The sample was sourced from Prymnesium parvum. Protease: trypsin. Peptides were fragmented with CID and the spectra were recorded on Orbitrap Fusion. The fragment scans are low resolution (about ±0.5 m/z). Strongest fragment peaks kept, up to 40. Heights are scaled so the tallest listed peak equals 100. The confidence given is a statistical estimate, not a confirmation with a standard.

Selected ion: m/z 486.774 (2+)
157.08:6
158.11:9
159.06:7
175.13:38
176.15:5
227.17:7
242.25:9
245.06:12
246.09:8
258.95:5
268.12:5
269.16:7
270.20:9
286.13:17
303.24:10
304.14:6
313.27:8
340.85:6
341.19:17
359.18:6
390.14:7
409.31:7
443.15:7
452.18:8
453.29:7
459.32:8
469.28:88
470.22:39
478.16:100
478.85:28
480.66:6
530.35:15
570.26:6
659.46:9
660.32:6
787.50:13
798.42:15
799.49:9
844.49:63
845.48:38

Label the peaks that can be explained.
y1 175.13; y2 304.14; y4 530.35; y5 659.46; y6 787.50; y7 844.49; b4 443.15; b7 798.42; y1-H2O 157.08; a2 or y1-NH3 158.11; a3 or y2-H2O 286.13; precursor-H2O 2+ 478.16; b7 13C 799.49; y7 13C 845.48

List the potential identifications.
KGQELLER (99%)

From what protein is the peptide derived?
Uncharacterized protein (AB1Y20_003257, A0AB34JCI1), residues 125 to 132.